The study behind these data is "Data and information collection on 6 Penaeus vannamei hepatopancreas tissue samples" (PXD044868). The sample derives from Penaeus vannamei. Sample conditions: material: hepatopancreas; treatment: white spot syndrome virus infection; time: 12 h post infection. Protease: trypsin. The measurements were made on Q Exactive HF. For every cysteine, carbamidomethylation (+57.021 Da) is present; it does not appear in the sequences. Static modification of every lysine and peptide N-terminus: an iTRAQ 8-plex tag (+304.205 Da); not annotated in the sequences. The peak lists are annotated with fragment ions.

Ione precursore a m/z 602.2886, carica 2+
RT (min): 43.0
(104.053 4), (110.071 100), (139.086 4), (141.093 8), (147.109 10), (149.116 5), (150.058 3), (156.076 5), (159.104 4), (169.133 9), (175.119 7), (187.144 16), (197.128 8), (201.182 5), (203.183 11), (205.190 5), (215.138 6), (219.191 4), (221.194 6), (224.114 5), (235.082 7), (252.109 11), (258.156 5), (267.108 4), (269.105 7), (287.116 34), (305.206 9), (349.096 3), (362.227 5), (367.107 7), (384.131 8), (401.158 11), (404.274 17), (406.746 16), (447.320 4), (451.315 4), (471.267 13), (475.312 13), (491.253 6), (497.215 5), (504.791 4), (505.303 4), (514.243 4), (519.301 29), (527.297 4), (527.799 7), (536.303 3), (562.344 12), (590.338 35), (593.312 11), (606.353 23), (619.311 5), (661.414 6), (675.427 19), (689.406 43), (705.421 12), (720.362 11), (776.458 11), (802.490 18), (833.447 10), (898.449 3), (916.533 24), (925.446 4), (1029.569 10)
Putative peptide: not identified
Observed mass: 1202.563 Da